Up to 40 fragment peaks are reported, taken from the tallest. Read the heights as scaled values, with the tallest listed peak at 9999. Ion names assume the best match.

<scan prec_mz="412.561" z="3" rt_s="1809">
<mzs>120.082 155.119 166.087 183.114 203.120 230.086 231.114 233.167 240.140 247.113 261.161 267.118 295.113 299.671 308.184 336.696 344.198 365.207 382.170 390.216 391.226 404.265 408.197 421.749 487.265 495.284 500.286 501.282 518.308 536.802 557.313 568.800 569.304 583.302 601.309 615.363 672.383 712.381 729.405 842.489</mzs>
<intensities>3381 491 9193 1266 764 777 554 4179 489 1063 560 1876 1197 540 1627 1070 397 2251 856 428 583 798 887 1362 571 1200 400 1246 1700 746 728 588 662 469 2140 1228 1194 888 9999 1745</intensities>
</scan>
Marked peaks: {"404.265": "y3 +TRK", "518.308": "y4 +N", "615.363": "y5 +P", "308.184": "y5++", "672.383": "y6 +G", "336.696": "y6++", "729.405": "y7 +G", "365.207": "y7++", "842.489": "y8 +I", "421.749": "y8++", "495.284": "y9++ +F", "568.800": "y10++ +M(ox)", "247.113": "b2 +VM(ox)", "501.282": "y4-NH3", "299.671": "y5-NH3++", "712.381": "y7-NH3", "536.802": "y10-CH4SO++", "183.114": "b2-CH4SO", "557.313": "b6-CH4SO", "391.226": "precursor-CH4SO+++", "233.167": "internal FI-CO", "261.161": "internal FI", "267.118": "internal M(ox)F-CO", "295.113": "internal M(ox)F", "408.197": "internal M(ox)FI", "120.082": "imm. F", "569.304": "y10++ M+1"}
Candidate: VM(ox)FIGGPNTRK
Estimated confidence: firm, 99%
Next best: none
Mods: oxidation on M2
Theoretical neutral mass: 1234.6492 Da
Protein match: 3-hydroxyanthranilate 3,4-dioxygenase (HAAO, P46952)
Residues: 34-44
Protein's organism: Homo sapiens

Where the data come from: The sample was taken from Homo sapiens. The digesting enzyme was trypsin. Note that fragmentation was by HCD.